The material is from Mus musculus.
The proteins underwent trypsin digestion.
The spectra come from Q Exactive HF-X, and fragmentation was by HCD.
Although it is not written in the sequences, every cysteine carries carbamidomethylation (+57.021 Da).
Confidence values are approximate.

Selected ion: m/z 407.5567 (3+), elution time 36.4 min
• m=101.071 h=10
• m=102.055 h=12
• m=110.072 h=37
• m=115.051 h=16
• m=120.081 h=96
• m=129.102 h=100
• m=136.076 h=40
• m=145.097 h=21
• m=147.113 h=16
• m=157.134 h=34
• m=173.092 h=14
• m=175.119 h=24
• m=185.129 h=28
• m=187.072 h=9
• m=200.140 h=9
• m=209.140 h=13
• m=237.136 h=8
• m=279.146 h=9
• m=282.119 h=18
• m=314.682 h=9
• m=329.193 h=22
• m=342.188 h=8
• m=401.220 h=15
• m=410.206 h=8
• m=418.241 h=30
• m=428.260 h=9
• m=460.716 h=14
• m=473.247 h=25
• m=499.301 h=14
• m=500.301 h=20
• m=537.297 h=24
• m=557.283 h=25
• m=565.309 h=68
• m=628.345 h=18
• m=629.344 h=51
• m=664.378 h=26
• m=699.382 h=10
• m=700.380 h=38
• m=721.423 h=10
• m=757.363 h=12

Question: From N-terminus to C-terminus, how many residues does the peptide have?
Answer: Residue count: 11.

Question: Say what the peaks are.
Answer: 110.072 is Imm-H, 120.081 is Imm-F, 175.119 is y1, 279.146 is b5++, 282.119 is int(GSH), 401.220 is y7++, 418.241 is y4, 473.247 is y9++, 537.297 is y10++, 557.283 is b5, 565.309 is y5, 664.378 is y6

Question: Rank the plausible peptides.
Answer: FKGSHVFTAAR (99%)

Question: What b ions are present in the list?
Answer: b5.